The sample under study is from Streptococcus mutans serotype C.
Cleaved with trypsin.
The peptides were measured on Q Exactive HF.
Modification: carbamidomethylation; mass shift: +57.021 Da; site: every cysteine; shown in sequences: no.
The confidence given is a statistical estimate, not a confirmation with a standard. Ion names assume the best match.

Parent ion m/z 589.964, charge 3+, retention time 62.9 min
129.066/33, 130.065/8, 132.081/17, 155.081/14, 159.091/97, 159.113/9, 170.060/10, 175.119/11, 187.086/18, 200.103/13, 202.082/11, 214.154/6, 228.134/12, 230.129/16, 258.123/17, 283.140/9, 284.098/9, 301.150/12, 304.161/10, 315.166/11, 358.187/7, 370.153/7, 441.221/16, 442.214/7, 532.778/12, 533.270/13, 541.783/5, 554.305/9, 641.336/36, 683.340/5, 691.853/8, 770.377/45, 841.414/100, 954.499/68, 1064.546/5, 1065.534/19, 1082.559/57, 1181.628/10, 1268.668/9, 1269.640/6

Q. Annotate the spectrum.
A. 129.066 = b2 | 159.091 = Imm-W | 175.119 = y1 | 200.103 = b3 | 202.082 = internal NS | 228.134 = internal VQ | 230.129 = internal AW-28 | 258.123 = internal AW | 283.140 = internal NSV-18 | 301.150 = internal NSV | 304.161 = y2 | 315.166 = internal SVQ | 441.221 = y3 | 532.778 = y9-18(2+) | 533.270 = y9-17(2+) | 541.783 = y9(2+) | 554.305 = y4 | 641.336 = y5 | 683.340 = y12-17(2+) | 691.853 = y12(2+) | 770.377 = y6 | 841.414 = y7 | 954.499 = y8 | 1064.546 = y9-18 | 1065.534 = y9-17 | 1082.559 = y9 | 1181.628 = y10 | 1268.668 = y11

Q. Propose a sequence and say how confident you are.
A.
1) GAAWNSVQIAESLHER - 99%

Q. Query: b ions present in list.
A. b2 and b3.